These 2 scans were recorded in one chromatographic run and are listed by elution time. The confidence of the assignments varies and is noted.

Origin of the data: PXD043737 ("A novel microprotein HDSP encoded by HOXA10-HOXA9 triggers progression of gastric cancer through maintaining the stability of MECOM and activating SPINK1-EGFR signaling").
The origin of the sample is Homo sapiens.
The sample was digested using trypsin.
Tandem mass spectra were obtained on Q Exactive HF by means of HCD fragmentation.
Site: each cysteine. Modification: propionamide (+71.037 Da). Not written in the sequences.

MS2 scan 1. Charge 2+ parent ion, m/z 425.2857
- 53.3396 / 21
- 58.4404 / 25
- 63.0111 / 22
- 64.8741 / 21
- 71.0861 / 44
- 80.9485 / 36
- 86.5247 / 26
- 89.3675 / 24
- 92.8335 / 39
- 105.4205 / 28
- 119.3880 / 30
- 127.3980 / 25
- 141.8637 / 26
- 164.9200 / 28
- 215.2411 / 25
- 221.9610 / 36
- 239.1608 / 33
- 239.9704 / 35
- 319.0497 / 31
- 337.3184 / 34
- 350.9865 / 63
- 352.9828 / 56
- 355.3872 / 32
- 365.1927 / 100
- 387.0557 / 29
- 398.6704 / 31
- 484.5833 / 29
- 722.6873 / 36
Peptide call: none found
Measured neutral mass: 848.557 Da

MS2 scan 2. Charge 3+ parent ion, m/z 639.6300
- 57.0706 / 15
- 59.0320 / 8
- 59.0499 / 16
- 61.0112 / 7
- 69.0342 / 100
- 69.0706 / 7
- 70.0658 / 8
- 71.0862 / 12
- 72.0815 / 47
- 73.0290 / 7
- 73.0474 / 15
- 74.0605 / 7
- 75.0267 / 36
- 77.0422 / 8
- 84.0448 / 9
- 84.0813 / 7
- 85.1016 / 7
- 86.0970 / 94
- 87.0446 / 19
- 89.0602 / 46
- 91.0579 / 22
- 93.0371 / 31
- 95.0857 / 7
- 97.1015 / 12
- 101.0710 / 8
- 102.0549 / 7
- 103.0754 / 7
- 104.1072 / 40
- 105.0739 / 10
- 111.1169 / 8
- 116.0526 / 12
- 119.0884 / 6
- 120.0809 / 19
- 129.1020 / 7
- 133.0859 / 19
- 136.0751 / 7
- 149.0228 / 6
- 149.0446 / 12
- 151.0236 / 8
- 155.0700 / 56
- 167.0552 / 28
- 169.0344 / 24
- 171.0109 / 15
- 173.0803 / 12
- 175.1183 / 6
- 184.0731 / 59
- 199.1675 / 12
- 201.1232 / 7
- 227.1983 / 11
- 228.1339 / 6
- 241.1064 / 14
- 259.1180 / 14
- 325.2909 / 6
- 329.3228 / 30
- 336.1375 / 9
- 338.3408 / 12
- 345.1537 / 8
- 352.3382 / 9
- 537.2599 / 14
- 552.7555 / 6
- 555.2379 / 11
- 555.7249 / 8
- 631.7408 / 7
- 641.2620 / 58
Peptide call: no confident match
Measured neutral mass: 1915.868 Da